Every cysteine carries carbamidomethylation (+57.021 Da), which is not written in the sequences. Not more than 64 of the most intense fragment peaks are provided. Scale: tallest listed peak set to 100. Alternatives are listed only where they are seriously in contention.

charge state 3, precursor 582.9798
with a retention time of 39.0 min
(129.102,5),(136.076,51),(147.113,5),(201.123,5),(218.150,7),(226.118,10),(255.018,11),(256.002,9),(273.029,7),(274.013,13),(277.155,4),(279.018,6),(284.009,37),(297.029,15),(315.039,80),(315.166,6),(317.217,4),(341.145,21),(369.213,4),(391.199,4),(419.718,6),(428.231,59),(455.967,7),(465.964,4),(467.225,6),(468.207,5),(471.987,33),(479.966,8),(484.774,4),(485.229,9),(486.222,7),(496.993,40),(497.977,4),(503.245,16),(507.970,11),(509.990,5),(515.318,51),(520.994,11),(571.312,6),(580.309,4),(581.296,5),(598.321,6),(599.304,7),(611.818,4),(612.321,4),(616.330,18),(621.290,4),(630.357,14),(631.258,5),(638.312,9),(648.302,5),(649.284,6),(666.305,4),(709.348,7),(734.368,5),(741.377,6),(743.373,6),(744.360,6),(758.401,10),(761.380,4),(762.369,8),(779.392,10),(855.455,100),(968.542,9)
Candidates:
1. ISTSNLYLPQDPTVAK: 99%
Mass error: -1.4 ppm | Bonds covered: 10 of 15 | Organism: Homo sapiens | Neutral mass: 1745.918 Da | Order not fixed by the main ion series: I1-S2, T3-N5, Q10-D11, P12-T13
Peak assignments:
  147.11 y1 +K
  218.15 y2 +A
  317.22 y3 +V
  515.32 y5 +PT
  758.40 y7 +QD
  855.46 y8 +P
  428.23 y8++
  968.54 y9 +L
  484.77 y9++
  201.12 b2 +IS
  503.25 b5 +TSN
  616.33 b6 +L
  779.39 b7 +Y
  129.10 y1-H2O
  741.38 y7-NH3
  419.72 y8-NH3++
  485.23 b5-H2O
  486.22 b5-NH3
  598.32 b6-H2O
  599.30 b6-NH3
  761.38 b7-H2O
  762.37 b7-NH3
  226.12 int(PQ)
  277.16 int(LY)
  315.17 int(SNL)
  341.15 int(PQD)
  369.21 int(PTVA)
  391.20 int(NLY)
  638.31 int(PQDPTV)
  136.08 immonium Y

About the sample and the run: The sample comes from Homo sapiens. Fragmentation used: HCD.